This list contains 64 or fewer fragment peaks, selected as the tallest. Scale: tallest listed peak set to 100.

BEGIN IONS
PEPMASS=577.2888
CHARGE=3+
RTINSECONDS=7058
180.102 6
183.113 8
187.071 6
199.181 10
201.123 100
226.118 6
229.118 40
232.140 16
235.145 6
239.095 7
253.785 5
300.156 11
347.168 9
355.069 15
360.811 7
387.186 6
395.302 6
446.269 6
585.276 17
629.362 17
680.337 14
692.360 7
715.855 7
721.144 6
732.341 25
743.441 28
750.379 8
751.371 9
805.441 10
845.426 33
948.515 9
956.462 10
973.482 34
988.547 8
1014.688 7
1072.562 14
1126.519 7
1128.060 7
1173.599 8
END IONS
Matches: {"DIAAGETVQLFTHDGR": 0.99}
PTMs: none; Molecular formula: C74H116N22O26; Calculated monoisotopic mass: 1728.8431 Da; Precursor error: +0.8 ppm; Cleavages seen: 11 of 15; Protein match: Uncharacterized protein (CT1213, Q8KD42); Protein positions: 32-47
Assignments: int GE at 187.071, a2 at 201.123, b2 at 229.118, y2 at 232.140, b3 at 300.156, y3 at 347.168, int GETV at 387.186, y5 at 585.276, y12++ at 680.337, y13++ at 715.855, y6 at 732.341, y14++ at 751.371, y7 at 845.426, y8-NH3 at 956.462, y8 at 973.482, y9 at 1072.562, y10 at 1173.599

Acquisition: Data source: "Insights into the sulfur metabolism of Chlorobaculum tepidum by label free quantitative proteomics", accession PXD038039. Sampled organism(s): Chlorobaculum tepidum TLS. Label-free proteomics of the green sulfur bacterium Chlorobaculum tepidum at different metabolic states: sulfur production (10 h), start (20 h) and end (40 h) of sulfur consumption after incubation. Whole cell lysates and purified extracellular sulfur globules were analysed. Sample details: material: whole cell lysate; time: 40 hours post incubation. Peptides were produced with trypsin as the protease. Precursors were fragmented using HCD.